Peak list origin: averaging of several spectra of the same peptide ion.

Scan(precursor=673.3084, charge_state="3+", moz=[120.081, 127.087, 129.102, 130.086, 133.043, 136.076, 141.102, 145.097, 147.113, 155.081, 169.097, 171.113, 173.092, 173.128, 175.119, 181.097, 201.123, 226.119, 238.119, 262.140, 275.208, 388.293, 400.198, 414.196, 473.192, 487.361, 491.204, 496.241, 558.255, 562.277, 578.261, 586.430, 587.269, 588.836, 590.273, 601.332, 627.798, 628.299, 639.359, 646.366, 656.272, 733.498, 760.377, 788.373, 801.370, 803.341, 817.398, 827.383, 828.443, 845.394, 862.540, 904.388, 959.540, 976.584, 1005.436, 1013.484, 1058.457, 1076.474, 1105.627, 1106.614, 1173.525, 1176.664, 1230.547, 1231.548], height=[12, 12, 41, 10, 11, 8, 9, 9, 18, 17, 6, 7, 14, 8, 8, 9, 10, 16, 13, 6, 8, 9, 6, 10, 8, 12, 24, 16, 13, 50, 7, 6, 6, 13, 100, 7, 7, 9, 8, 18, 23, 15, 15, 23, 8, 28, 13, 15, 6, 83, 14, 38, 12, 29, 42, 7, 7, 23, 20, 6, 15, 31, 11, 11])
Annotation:
mz,ion
147.113,y1
262.140,y2
496.241,y4
656.272,y5
803.341,y6
904.388,y7
1005.436,y8
1076.474,y9
1173.525,y10
587.269,y10++
1230.547,y11
491.204,b4
590.273,b5
788.373,b7
845.394,b8
1013.484,b10
129.102,y1-H2O
130.086,y1-NH3
1058.457,y9-H2O
578.261,y10-H2O++
473.192,b4-H2O
827.383,b8-H2O
414.196,b8-H2O++
562.277,a5
760.377,a7
817.398,a8
127.087,internal-GP-CO
141.102,internal-PA-CO
145.097,internal-AT-CO
155.081,internal-GP
169.097,internal-PA
173.092,internal-AT
226.119,internal-GPA
120.081,F immonium
133.043,C(cam) immonium
1231.548,y11 isotope
Plausible peptides:
- RSC[Carbamidomethyl]SVPTGPATTFC[Carbamidomethyl]SFDK: high, 99%
Mods: carbamidomethylation on C3 and carbamidomethylation on C14
Formula: C85H132N24O29S2
Calculated monoisotopic mass: 2016.9033 Da
Bond coverage: 12 of 17
Source protein: Keratin-associated protein 3-1 (KRTAP3-1, Q9BYR8)
Residues: 7-24
Stretches of unproven order: R1-S4, P6-T7, S15-F16

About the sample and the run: The origin of the sample is Homo sapiens. The peptide ions were fragmented by HCD.